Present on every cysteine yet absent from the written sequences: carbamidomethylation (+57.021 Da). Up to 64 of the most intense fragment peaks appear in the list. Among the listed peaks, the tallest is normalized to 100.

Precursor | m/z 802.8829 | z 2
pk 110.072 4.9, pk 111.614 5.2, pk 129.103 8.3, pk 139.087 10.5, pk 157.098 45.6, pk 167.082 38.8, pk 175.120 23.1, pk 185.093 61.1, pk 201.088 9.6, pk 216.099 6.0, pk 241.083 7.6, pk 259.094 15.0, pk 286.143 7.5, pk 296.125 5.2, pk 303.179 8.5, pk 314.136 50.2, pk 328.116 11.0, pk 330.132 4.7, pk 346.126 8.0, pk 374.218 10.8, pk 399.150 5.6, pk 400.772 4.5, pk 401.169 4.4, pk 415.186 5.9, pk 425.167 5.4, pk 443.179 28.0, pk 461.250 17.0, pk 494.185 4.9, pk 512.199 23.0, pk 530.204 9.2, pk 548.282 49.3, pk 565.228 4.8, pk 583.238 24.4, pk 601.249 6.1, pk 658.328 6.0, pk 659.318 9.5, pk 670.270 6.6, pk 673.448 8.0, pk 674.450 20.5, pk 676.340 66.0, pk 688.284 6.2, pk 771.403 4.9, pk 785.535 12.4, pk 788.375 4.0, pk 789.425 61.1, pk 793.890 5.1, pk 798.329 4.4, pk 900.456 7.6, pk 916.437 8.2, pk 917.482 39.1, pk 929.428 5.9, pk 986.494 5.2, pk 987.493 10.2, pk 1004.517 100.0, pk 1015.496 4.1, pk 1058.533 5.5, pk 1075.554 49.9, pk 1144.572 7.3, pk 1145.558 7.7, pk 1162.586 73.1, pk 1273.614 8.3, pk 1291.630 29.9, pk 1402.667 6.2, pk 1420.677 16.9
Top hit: [Acetyl]-AAEESASQIQSSAQR 85%
Formula: C63H105N21O28
Precursor mass error: +4.6 ppm
From protein: Laminin subunit beta-3 (LAMB3, Q13751)
Residues: 855-869
Protein's organism: Homo sapiens
Neutral mass: 1603.751 Da
Stretches of unproven order: A1-A2
Assigned peaks: [(175.120, "y1"), (303.179, "y2"), (374.218, "y3"), (461.250, "y4"), (548.282, "y5"), (676.340, "y6"), (789.425, "y7"), (917.482, "y8"), (1004.517, "y9"), (1075.554, "y10"), (1162.586, "y11"), (1291.630, "y12"), (1420.677, "y13"), (185.093, "b2"), (314.136, "b3"), (443.179, "b4"), (601.249, "b6"), (688.284, "b7"), (929.428, "b9"), (658.328, "y6-H2O"), (659.318, "y6-NH3"), (900.456, "y8-NH3"), (987.493, "y9-NH3"), (1058.533, "y10-NH3"), (1144.572, "y11-H2O"), (1145.558, "y11-NH3"), (1273.614, "y12-H2O"), (1402.667, "y13-H2O"), (167.082, "b2-H2O"), (296.125, "b3-H2O"), (425.167, "b4-H2O"), (512.199, "b5-H2O"), (583.238, "b6-H2O"), (670.270, "b7-H2O"), (798.329, "b8-H2O"), (157.098, "a2"), (286.143, "a3"), (415.186, "a4"), (201.088, "internal AE"), (216.099, "internal SQ"), (241.083, "internal EE-H2O"), (259.094, "internal EE"), (328.116, "internal EES-H2O"), (330.132, "internal AEE"), (346.126, "internal EES")]

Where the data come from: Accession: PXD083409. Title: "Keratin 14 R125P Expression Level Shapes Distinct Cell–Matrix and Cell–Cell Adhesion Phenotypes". The sample material stems from Homo sapiens. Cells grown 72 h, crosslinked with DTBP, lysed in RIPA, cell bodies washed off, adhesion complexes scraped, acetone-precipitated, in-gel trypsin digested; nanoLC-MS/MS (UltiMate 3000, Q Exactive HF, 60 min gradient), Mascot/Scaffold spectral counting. Sample conditions: material: integrin adhesion complexes from keratinocytes; time: 72 h culture; extract: DTBP-crosslinked integrin adhesion complex isolation, in-gel trypsin digestion. The digesting enzyme was trypsin. Tandem mass spectra were obtained on Q Exactive HF.